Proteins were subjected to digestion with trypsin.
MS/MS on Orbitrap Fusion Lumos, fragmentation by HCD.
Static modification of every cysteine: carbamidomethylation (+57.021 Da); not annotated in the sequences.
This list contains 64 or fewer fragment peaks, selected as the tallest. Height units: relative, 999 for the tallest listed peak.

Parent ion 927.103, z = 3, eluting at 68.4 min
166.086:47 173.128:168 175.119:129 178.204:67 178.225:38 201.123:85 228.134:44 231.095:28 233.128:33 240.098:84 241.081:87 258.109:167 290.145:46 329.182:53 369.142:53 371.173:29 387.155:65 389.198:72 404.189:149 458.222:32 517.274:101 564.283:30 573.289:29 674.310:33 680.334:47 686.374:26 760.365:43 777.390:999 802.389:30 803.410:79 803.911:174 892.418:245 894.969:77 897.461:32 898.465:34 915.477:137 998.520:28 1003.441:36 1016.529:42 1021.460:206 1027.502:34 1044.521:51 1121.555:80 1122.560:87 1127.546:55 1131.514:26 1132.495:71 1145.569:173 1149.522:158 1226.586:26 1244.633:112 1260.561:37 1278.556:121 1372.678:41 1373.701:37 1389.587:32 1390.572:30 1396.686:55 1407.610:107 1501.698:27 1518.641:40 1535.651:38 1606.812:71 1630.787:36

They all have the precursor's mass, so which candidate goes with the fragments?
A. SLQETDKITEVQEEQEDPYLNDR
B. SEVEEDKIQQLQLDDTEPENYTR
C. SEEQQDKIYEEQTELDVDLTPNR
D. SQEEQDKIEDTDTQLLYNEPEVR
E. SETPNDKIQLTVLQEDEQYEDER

A; SLQETDKITEVQEEQEDPYLNDR. b and y ions that find a matching peak: 25 for A, 1 for B, 1 for C, 1 for D and 1 for E.

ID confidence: firm, 99%
Marked peaks: a2 at 173.128, y1 at 175.119, b2 at 201.123, int(VQ) at 228.134, int(QE-H2O) at 240.098, int(QE) at 258.109, y2 at 290.145, b3 at 329.182, y6^2 at 389.198, y3 at 404.189, b4 at 458.222, y4 at 517.274, b10-H2O^2 at 564.283, b10^2 at 573.289, b6 at 674.310, y5 at 680.334, y6-NH3 at 760.365, y6 at 777.390, b7 at 802.389, y7 at 892.418, b8-H2O at 897.461, b8-NH3 at 898.465, b8 at 915.477, b9-H2O at 998.520, y8-H2O at 1003.441, b9 at 1016.529, y8 at 1021.460, b10-H2O at 1127.546, y9-H2O at 1131.514, y9-NH3 at 1132.495, b10 at 1145.569, y9 at 1149.522, b11 at 1244.633, y10-H2O at 1260.561, y10 at 1278.556, b12 at 1372.678, y11-H2O at 1389.587, y11-NH3 at 1390.572, y11 at 1407.610, y12-NH3 at 1518.641, y12 at 1535.651, b14 at 1630.787